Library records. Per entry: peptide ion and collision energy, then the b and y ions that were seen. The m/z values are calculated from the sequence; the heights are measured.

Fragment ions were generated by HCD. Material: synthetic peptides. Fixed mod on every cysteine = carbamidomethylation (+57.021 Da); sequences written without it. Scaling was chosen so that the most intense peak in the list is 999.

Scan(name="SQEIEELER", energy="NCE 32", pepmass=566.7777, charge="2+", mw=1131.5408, peaks={
    175.119: (140, "y1"),
    216.098: (699, "b2"),
    304.162: (60, "y2"),
    345.140: (320, "b3"),
    417.246: (130, "y3"),
    458.225: (20, "b4"),
    546.288: (210, "y4"),
    675.331: (619, "y5"),
    788.415: (579, "y6"),
    917.457: (999, "y7")
})

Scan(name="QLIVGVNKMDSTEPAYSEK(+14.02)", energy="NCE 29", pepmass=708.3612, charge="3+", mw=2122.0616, peaks={
    161.128: (40, "y1"),
    242.150: (260, "b2"),
    354.682: (180, "y6 2+"),
    355.234: (150, "b3"),
    377.203: (70, "y3"),
    540.266: (70, "y4"),
    611.304: (50, "y5"),
    700.324: (80, "y12 2+"),
    708.356: (999, "y6"),
    757.346: (120, "y13 2+"),
    806.880: (40, "y14 2+"),
    835.391: (400, "y15 2+"),
    837.399: (120, "y7"),
    884.925: (370, "y16 2+"),
    938.447: (90, "y8"),
    941.467: (330, "y17 2+"),
    998.009: (30, "y18 2+"),
    1025.479: (150, "y9"),
    1140.505: (200, "y10"),
    1271.546: (150, "y11"),
    1399.641: (20, "y12"),
    1513.684: (10, "y13")
})

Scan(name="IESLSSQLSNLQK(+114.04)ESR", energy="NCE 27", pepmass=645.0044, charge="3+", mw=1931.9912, peaks={
    175.119: (40, "y1"),
    243.134: (669, "b2"),
    262.151: (150, "y2"),
    330.166: (170, "b3"),
    391.194: (170, "y3"),
    437.741: (30, "y6 2+"),
    443.250: (30, "b4"),
    494.762: (20, "y7 2+"),
    530.282: (20, "b5"),
    538.278: (70, "y8 2+"),
    594.820: (90, "y9 2+"),
    633.331: (270, "y4"),
    658.849: (80, "y10 2+"),
    702.365: (210, "y11 2+"),
    745.373: (60, "b7"),
    745.882: (470, "y12 2+"),
    761.390: (340, "y5"),
    802.424: (160, "y13 2+"),
    845.940: (999, "y14 2+"),
    858.457: (20, "b8"),
    874.474: (190, "y6"),
    910.461: (300, "y15 2+"),
    988.517: (210, "y7"),
    1059.532: (40, "b10"),
    1075.549: (519, "y8"),
    1172.616: (40, "b11"),
    1188.633: (230, "y9"),
    1300.674: (20, "b12"),
    1316.692: (60, "y10"),
    1403.724: (40, "y11"),
    1490.756: (30, "y12")
})

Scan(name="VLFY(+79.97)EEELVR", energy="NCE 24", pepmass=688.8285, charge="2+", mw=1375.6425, peaks={
    175.119: (110, "y1"),
    213.160: (260, "b2"),
    274.187: (30, "y2"),
    360.228: (60, "b3"),
    387.271: (30, "y3"),
    516.314: (40, "y4"),
    582.752: (999, "y8 2+"),
    603.258: (20, "b4"),
    639.294: (340, "y9 2+"),
    645.357: (60, "y5"),
    774.399: (90, "y6"),
    1017.429: (260, "y7"),
    1103.470: (50, "b8"),
    1164.497: (559, "y8"),
    1202.538: (20, "b9")
})

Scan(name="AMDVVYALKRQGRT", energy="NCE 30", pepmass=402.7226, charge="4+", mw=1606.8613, peaks={
    120.066: (20, "y1"),
    203.085: (50, "b2"),
    318.112: (60, "b3"),
    364.881: (40, "y9 3+"),
    373.225: (40, "y6 2+"),
    397.903: (50, "y10 3+"),
    417.180: (20, "b4"),
    429.767: (90, "y7 2+"),
    430.926: (10, "y11 3+"),
    461.247: (20, "y4"),
    465.286: (330, "y8 2+"),
    469.269: (30, "y12 3+"),
    546.817: (979, "y9 2+"),
    596.352: (999, "y10 2+"),
    645.886: (160, "y11 2+"),
    703.399: (170, "y12 2+")
})

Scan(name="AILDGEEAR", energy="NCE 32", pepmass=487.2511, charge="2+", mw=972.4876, peaks={
    175.119: (80, "y1"),
    185.128: (340, "b2"),
    246.156: (120, "y2"),
    298.213: (20, "b3"),
    375.199: (60, "y3"),
    395.190: (20, "y7 2+"),
    504.241: (30, "y4"),
    561.263: (559, "y5"),
    676.290: (649, "y6"),
    789.374: (999, "y7")
})

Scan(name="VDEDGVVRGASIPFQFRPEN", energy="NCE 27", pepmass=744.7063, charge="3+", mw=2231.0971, peaks={
    133.061: (190, "y1"),
    215.103: (150, "b2"),
    262.103: (70, "y2"),
    344.145: (40, "b3"),
    359.156: (50, "y3"),
    395.696: (10, "y6 2+"),
    459.172: (30, "b4"),
    499.749: (30, "b10 2+"),
    515.257: (50, "y4"),
    516.194: (10, "b5"),
    517.756: (999, "y8 2+"),
    543.265: (70, "b11 2+"),
    574.298: (30, "y9 2+"),
    599.807: (10, "b12 2+"),
    615.262: (20, "b6"),
    648.333: (10, "b13 2+"),
    662.326: (190, "y5"),
    759.894: (40, "y13 2+"),
    790.384: (250, "y6"),
    809.428: (80, "y14 2+"),
    858.963: (30, "y15 2+"),
    870.432: (20, "b8"),
    887.473: (140, "y16 2+"),
    937.453: (220, "y7"),
    944.987: (170, "y17 2+"),
    998.490: (20, "b10"),
    1009.508: (250, "y18 2+"),
    1034.505: (739, "y8"),
    1050.529: (30, "b19 2+"),
    1067.022: (200, "y19 2+"),
    1085.522: (190, "b11"),
    1147.589: (20, "y9"),
    1198.606: (450, "b12"),
    1234.621: (20, "y10")
})

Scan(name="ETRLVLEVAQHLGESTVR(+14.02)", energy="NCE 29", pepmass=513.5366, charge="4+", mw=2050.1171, peaks={
    189.135: (100, "y1"),
    288.203: (40, "y2"),
    300.179: (40, "b5 2+"),
    356.721: (40, "b6 2+"),
    371.200: (20, "y10 3+"),
    387.199: (40, "b3"),
    389.251: (60, "y3"),
    404.223: (50, "y11 3+"),
    421.243: (20, "b7 2+"),
    456.749: (460, "y8 2+"),
    476.283: (180, "y4"),
    484.932: (10, "y13 3+"),
    500.283: (180, "b4"),
    520.778: (120, "y9 2+"),
    556.296: (919, "y10 2+"),
    599.351: (669, "b5"),
    605.325: (60, "y5"),
    605.831: (999, "y11 2+"),
    607.683: (40, "y16 3+"),
    641.365: (20, "y17 3+"),
    662.347: (769, "y6"),
    670.352: (729, "y12 2+"),
    712.435: (300, "b6"),
    726.894: (260, "y13 2+"),
    775.431: (320, "y7"),
    776.428: (100, "y14 2+"),
    788.428: (20, "b14 2+"),
    841.478: (360, "b7"),
    912.490: (240, "y8"),
    1040.548: (20, "y9"),
    1111.585: (20, "y10")
})

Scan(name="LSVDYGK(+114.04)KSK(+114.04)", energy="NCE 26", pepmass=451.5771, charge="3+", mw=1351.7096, peaks={
    201.123: (200, "b2"),
    261.156: (50, "y1"),
    348.188: (50, "y2"),
    359.714: (20, "y4 2+"),
    388.225: (50, "y5 2+"),
    415.219: (40, "b4"),
    469.756: (270, "y6 2+"),
    476.283: (70, "y3"),
    527.270: (300, "y7 2+"),
    576.804: (490, "y8 2+"),
    620.320: (999, "y9 2+"),
    718.421: (60, "y4"),
    775.442: (130, "y5"),
    938.505: (60, "y6"),
    1053.532: (70, "y7")
})

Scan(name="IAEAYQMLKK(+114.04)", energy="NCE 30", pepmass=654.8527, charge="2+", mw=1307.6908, peaks={
    185.128: (999, "b2"),
    261.156: (480, "y1"),
    314.171: (629, "b3"),
    381.221: (30, "y5 2+"),
    385.208: (310, "b4"),
    389.251: (659, "y2"),
    462.752: (60, "y6 2+"),
    498.271: (70, "y7 2+"),
    502.335: (480, "y3"),
    548.271: (70, "b5"),
    562.792: (90, "y8 2+"),
    598.311: (210, "y9 2+"),
    633.375: (659, "y4"),
    676.330: (80, "b6"),
    761.434: (549, "y5"),
    807.371: (110, "b7"),
    920.455: (50, "b8"),
    924.497: (919, "y6"),
    995.534: (709, "y7"),
    1124.577: (539, "y8"),
    1195.614: (340, "y9")
})

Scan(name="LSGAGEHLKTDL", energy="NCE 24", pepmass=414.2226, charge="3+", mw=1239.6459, peaks={
    132.102: (30, "y1"),
    201.123: (130, "b2"),
    247.129: (50, "y2"),
    348.177: (30, "y3"),
    363.711: (20, "y6 2+"),
    456.743: (70, "y8 2+"),
    476.271: (50, "y4"),
    492.261: (60, "y9 2+"),
    497.769: (10, "b10 2+"),
    520.772: (539, "y10 2+"),
    555.283: (110, "b11 2+"),
    564.288: (999, "y11 2+"),
    589.356: (30, "y5"),
    652.305: (20, "b7"),
    726.414: (30, "y6"),
    912.479: (10, "y8")
})

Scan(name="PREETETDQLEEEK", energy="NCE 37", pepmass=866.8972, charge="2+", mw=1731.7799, peaks={
    147.113: (260, "y1"),
    276.155: (290, "y2"),
    405.198: (160, "y3"),
    422.196: (100, "b7 2+"),
    479.709: (210, "b8 2+"),
    512.246: (130, "b4"),
    534.241: (190, "y4"),
    543.739: (310, "b9 2+"),
    613.294: (100, "b5"),
    742.337: (210, "b6"),
    843.384: (100, "b7"),
    958.411: (999, "b8"),
    1086.470: (519, "b9"),
    1199.554: (170, "b10"),
    1328.596: (310, "b11"),
    1457.639: (190, "b12"),
    1586.682: (130, "b13")
})

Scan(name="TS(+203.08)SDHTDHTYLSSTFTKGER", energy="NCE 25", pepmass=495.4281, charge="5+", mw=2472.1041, peaks={
    175.119: (110, "y1"),
    245.143: (30, "y4 2+"),
    295.666: (160, "y5 2+"),
    361.183: (270, "y3"),
    369.201: (50, "y6 2+"),
    419.725: (40, "y7 2+"),
    463.241: (220, "y8 2+"),
    489.278: (310, "y4"),
    506.757: (470, "y9 2+"),
    563.299: (569, "y10 2+"),
    581.616: (90, "y15 3+"),
    590.326: (310, "y5"),
    627.303: (290, "y16 3+"),
    644.830: (410, "y11 2+"),
    665.645: (200, "y17 3+"),
    694.656: (999, "y18 3+"),
    723.991: (819, "b18 3+"),
    737.394: (160, "y6"),
    763.884: (50, "y13 2+"),
    838.442: (100, "y7"),
    925.474: (120, "y8"),
    1012.506: (230, "y9"),
    1125.590: (110, "y10")
})